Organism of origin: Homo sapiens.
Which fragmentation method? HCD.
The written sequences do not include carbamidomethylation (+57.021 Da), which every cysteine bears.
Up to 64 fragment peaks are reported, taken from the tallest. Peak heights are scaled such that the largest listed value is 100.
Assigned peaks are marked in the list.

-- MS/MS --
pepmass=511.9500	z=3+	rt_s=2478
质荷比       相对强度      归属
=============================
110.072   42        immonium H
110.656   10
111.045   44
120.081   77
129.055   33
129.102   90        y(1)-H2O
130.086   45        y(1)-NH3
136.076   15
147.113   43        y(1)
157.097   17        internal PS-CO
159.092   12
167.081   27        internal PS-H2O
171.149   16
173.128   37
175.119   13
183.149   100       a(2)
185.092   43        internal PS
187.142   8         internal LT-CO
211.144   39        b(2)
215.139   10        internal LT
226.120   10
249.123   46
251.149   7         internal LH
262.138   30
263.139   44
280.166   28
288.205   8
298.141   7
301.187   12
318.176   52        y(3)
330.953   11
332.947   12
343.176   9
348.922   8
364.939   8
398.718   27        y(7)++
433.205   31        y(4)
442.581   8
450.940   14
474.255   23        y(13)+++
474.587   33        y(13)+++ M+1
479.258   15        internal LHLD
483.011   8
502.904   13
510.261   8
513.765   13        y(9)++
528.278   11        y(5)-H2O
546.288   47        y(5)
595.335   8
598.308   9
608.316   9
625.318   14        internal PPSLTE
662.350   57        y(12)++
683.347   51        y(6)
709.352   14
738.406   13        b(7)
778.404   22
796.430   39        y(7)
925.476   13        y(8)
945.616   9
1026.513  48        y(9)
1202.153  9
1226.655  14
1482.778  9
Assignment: LPPSLTELHLDGNK - probable
Modified residues: none
Chemical formula: C68H112N18O22
Explained intensity: 60%
Protein: Decorin (DCN, P07585)
Species: Homo sapiens
Order not fixed by the main ion series: P3-L5, G12-N13